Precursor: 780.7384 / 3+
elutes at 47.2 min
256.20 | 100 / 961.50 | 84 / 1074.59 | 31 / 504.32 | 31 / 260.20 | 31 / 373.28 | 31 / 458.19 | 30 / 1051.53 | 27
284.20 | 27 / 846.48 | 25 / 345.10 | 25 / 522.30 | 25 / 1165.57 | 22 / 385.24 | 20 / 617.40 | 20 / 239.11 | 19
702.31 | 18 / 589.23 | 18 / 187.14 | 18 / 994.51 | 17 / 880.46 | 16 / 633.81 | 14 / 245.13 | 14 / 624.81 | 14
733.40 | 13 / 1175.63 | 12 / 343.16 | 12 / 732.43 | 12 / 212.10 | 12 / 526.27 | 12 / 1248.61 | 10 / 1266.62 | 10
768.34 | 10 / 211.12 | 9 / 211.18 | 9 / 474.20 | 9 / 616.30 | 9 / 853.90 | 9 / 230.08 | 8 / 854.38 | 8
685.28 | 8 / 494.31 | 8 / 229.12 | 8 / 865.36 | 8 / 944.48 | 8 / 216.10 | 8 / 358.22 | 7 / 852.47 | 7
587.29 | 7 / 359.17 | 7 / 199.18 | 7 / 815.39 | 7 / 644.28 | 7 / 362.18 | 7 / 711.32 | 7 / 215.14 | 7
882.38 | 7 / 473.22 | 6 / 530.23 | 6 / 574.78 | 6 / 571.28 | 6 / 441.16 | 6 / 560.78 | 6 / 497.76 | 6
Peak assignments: [(260.20, "y2 +IK"), (373.28, "y3 +L"), (187.14, "y3^2"), (504.32, "y4 +M"), (617.40, "y5 +I"), (732.43, "y6 +D"), (846.48, "y7 +N"), (961.50, "y8 +D"), (1074.59, "y9 +L"), (1175.63, "y10 +T"), (284.20, "b2 +[Carbamidomethyl]-II"), (385.24, "b3 +T"), (522.30, "b4 +H"), (733.40, "b6 +PN"), (880.46, "b7 +F"), (994.51, "b8 +N"), (497.76, "b8^2"), (1051.53, "b9 +G"), (526.27, "b9^2"), (1165.57, "b10 +N"), (1266.62, "b11 +T"), (633.81, "b11^2"), (944.48, "y8-NH3"), (574.78, "b10-NH3^2"), (1248.61, "b11-H2O"), (624.81, "b11-H2O^2"), (256.20, "a2"), (494.31, "a4"), (852.47, "a7"), (211.12, "internal TH-CO"), (212.10, "internal PN"), (215.14, "internal IT"), (216.10, "internal NT"), (229.12, "internal LD"), (230.08, "internal DN"), (239.11, "internal TH"), (245.13, "internal IM"), (343.16, "internal LDN"), (345.10, "internal DND"), (358.22, "internal IML"), (359.17, "internal PNF"), (458.19, "internal LDND"), (474.20, "internal NDIM"), (530.23, "internal PNFNG"), (644.28, "internal PNFNGN")]
Peptide matches:
1. [Carbamidomethyl]-IITHPNFNGNTLDNDIMLIK | moderate, 70%
Neutral mass: 2339.193 Da

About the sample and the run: Runs compare knockout and wild-type samples across two acquisition batches. The later batch pairs liver and lung samples from individual knockout and wild-type animals; the earlier batch splits samples into H and L groups. The sample: material: liver. enzyme=trypsin. Fragmentation was carried out by HCD.